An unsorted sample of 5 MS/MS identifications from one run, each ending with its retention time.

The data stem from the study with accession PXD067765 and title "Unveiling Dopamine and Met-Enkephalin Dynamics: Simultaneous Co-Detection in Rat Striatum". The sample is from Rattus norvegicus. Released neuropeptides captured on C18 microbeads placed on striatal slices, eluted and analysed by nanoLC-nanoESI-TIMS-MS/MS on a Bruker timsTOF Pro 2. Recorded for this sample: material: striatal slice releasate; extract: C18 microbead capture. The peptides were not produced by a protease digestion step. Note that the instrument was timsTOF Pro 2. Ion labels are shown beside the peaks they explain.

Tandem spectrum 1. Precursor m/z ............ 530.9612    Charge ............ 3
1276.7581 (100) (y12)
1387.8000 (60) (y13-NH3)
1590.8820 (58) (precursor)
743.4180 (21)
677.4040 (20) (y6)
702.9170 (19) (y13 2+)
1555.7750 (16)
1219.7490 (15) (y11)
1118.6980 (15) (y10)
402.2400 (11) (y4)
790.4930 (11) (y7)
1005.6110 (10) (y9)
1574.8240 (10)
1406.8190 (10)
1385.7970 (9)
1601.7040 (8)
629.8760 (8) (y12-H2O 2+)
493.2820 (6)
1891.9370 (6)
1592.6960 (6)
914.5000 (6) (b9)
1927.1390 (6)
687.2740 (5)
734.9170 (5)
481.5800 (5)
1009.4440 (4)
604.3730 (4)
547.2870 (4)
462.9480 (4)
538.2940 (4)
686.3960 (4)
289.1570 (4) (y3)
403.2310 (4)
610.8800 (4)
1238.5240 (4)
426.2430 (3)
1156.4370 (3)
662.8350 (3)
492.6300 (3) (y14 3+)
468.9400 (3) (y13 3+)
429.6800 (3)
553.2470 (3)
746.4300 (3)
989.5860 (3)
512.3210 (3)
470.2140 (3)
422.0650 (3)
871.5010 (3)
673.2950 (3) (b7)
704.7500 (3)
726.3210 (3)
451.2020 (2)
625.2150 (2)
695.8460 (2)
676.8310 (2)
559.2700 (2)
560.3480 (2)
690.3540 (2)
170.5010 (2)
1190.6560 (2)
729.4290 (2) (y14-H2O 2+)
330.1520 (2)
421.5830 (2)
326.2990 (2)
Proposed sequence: DAQGTLSKIFKLGGR
ID confidence: confident
Also possible: n/a
tR = 18.2 min

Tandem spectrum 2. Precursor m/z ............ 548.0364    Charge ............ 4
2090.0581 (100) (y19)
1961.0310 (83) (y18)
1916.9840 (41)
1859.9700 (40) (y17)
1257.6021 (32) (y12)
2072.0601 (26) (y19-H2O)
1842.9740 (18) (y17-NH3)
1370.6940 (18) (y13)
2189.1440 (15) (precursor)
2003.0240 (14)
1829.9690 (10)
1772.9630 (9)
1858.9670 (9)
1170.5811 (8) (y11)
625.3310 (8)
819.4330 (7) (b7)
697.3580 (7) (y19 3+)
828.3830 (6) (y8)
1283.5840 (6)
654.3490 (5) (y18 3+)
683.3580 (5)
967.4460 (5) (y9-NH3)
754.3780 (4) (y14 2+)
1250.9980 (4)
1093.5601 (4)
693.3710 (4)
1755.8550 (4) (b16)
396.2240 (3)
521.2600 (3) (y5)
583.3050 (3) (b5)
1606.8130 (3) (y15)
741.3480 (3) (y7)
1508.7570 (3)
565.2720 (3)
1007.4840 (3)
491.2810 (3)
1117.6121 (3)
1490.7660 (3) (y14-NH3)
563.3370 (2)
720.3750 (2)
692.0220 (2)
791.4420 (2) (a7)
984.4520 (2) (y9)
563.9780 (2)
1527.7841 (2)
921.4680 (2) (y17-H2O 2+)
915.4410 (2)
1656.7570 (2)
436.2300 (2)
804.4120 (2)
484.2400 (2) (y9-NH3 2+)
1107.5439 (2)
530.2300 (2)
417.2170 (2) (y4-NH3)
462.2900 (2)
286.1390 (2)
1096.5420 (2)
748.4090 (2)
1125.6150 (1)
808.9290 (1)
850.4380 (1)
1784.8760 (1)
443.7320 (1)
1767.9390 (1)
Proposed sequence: VETPRVHISSVRSGYSTARS
ID confidence: confident
Also possible: n/a
tR = 12.7 min

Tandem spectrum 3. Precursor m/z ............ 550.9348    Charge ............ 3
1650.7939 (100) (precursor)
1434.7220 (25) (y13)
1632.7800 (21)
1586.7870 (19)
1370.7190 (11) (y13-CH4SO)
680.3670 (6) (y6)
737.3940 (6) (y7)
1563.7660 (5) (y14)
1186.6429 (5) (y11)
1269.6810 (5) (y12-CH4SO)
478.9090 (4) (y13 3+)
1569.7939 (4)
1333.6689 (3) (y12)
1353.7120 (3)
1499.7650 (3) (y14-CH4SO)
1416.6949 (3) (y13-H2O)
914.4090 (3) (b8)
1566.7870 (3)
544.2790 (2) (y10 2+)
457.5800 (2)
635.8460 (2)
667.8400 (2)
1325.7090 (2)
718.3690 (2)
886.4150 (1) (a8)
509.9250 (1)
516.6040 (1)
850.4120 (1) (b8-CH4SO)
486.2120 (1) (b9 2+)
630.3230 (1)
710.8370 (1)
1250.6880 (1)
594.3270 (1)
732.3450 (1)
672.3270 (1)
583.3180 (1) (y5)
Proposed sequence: SETM(ox)VRGHGPTRHLG
ID confidence: confident
Also possible: n/a
tR = 9.0 min

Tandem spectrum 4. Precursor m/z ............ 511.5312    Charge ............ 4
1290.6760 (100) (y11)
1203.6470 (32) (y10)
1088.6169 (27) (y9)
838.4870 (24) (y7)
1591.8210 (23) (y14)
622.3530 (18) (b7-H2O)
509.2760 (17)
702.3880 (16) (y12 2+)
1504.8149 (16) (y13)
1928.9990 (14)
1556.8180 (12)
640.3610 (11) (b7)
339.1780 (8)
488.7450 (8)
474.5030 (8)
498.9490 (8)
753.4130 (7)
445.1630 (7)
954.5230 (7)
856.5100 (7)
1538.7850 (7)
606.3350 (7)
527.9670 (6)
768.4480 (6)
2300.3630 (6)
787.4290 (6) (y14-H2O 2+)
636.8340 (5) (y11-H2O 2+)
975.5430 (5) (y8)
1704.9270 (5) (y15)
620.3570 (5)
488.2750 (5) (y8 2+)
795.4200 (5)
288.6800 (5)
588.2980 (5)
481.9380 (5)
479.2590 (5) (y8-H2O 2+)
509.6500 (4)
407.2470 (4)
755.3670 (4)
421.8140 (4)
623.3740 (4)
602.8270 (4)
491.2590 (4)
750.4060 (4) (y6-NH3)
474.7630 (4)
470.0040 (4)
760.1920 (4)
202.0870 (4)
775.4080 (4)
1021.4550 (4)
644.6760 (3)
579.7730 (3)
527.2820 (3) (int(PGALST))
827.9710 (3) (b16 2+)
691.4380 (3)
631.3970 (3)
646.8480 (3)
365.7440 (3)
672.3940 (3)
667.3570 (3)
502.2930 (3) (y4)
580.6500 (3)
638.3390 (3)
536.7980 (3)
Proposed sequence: LPGALSTLSDLHAHKLRVD
ID confidence: confident
Also possible: n/a
tR = 16.6 min

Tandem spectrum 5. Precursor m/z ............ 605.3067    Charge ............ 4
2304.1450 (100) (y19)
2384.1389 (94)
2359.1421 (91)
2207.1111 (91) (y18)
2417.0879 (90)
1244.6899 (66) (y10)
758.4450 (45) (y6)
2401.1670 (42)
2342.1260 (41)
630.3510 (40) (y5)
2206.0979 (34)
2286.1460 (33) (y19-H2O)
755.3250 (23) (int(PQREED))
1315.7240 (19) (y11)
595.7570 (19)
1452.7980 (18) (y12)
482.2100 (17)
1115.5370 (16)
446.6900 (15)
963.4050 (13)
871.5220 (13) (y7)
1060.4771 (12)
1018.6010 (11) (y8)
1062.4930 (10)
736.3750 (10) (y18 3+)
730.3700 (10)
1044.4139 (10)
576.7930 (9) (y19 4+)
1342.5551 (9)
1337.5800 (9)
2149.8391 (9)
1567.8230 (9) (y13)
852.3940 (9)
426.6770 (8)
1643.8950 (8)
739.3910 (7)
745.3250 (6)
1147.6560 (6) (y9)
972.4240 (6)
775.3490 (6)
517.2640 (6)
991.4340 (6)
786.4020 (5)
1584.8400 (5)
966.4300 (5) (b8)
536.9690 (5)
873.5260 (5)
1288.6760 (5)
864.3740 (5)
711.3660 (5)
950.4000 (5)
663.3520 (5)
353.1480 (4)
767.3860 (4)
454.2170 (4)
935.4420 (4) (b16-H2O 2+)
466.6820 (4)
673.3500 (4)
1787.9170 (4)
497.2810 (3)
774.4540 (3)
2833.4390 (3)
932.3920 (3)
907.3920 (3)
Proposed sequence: NPPQREEDHAPEFIKVRENL
ID confidence: confident
Also possible: n/a
tR = 14.8 min